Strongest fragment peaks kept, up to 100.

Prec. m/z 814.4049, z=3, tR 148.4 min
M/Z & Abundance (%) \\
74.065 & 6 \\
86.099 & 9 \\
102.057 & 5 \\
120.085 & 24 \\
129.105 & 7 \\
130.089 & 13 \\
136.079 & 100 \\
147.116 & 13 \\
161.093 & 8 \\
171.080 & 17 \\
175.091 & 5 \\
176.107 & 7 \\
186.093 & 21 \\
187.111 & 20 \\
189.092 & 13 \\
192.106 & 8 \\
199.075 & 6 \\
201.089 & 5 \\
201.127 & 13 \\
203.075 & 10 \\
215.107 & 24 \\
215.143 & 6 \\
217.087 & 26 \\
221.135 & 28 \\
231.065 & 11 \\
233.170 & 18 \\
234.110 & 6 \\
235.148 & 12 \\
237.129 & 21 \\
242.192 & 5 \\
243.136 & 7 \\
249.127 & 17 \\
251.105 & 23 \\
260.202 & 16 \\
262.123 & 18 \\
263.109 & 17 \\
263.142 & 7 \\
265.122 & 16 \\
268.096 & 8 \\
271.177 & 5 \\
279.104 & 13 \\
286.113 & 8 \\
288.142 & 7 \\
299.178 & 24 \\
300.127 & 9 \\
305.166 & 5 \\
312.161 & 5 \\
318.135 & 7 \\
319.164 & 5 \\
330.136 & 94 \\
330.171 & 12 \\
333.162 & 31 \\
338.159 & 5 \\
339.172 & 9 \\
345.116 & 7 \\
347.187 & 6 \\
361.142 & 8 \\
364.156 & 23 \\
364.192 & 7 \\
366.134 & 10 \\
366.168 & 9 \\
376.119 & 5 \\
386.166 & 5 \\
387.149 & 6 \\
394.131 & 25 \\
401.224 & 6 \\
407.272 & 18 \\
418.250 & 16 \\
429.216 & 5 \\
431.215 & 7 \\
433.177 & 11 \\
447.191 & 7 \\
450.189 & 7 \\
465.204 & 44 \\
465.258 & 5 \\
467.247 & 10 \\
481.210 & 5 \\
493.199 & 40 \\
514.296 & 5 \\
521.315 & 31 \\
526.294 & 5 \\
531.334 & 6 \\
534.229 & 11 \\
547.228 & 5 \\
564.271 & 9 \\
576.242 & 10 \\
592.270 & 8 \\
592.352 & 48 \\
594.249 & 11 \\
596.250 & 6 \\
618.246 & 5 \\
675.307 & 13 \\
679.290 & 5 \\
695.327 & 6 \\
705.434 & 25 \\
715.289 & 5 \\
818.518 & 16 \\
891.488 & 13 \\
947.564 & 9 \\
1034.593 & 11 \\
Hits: {"VDDYVTFDSTYTSELLANFIK": "99%"}
PTMs: none | Chemical formula: C112H165N23O38 | Monoisotopic mass: 2440.1686 Da | Share of listed intensity explained: 55% | Bonds covered: 13 of 20 | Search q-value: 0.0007 | Observed mass: 2440.193 Da | Residues the ladder does not order: V1-D2, T6-T12
Peak identities: 86.099 (immonium L/I), 102.057 (immonium E), 120.085 (immonium F), 129.105 (y1-18), 130.089 (y1-17), 136.079 (immonium Y), 147.116 (y1), 187.111 (a2), 215.107 (b2), 242.192 (y2-18), 260.202 (y2), 299.178 (int(LAN)), 300.127 (int(TSE-18)), 312.161 (int(SEL-18)), 318.135 (int(TSE)), 330.136 (b3), 330.171 (int(SEL)), 333.162 (int(ANF)), 364.156 (int(TFD)), 364.192 (int(YVT)), 366.168 (int(TYT)), 394.131 (int(DDY)), 407.272 (y3), 431.215 (int(TSEL)), 465.204 (a4), 493.199 (b4), 521.315 (y4), 564.271 (a5), 592.270 (b5), 592.352 (y5), 675.307 (b6-18), 705.434 (y6), 818.518 (y7), 947.564 (y8), 1034.593 (y9)

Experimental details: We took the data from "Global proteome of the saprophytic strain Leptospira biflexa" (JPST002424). Experimental condition: organism: Leptospira biflexa; strain: serovar Patoc strain Patoc 1 (Paris); fraction: gel section 11. The proteins had been digested by trypsin. Spectra from Q Exactive.